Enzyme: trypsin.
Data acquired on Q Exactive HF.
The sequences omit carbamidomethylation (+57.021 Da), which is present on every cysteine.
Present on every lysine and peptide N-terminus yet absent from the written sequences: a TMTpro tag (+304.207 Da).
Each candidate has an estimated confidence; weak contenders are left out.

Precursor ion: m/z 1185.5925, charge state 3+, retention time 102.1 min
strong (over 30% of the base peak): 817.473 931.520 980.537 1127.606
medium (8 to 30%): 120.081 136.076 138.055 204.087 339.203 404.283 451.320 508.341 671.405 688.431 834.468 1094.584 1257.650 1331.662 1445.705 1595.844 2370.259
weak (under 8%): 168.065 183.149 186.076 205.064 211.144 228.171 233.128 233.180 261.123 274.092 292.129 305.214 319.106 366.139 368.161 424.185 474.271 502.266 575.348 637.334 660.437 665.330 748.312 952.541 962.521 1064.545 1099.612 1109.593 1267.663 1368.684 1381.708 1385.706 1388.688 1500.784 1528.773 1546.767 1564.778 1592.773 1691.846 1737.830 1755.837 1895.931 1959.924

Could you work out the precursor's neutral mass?
Multiplying (m/z − 1.00728) by 3 gives a neutral mass of 3553.756 Da.

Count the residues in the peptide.
It has 25 residues.

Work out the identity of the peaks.
451.320 is y1, 508.341 is y2, 671.405 is y3, 834.468 is y4, 931.520 is y5, 1094.584 is y6, 1257.650 is y7, 1385.706 is y8, 1595.844 is y10, 404.283 is b1, 575.348 is b3, 688.431 is b4, 817.473 is b5, 980.537 is b6, 1127.606 is b7, 1331.662 is b9, 1388.688 is b10, 1445.705 is b11, 1592.773 is b12, 1755.837 is b13, 1959.924 is b15, 1368.684 is y8-NH3, 962.521 is b6-H2O, 1109.593 is b7-H2O, 1267.663 is b9-CH4SO, 1381.708 is b11-CH4SO, 1528.773 is b12-CH4SO, 1691.846 is b13-CH4SO, 1737.830 is b13-H2O, 1895.931 is b15-CH4SO, 660.437 is a4, 952.541 is a6, 1099.612 is a7, 1564.778 is a12, 183.149 is int. PL-CO, 205.064 is int. GM[+15.9949], 211.144 is int. PL, 233.128 is int. YP-CO, 261.123 is int. YP, 292.129 is int. QY, 319.106 is int. GM[+15.9949]GG, 339.203 is int. PLQ, 368.161 is int. YFG, 424.185 is int. YYP, 502.266 is int. PLQY, 665.330 is int. PLQYY, 120.081 is imm(F), 136.076 is imm(Y), 305.214 is whole tag

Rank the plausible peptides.
VGNIEYFGM[+15.9949]GGFYGFPLQYYPYYGK
Assignment confidence: firm

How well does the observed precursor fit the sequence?
The expected m/z is 1185.5924, making the error +0.1 ppm.

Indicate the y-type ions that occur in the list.
y1, y2, y3, y4, y5, y6, y7, y8 and y10.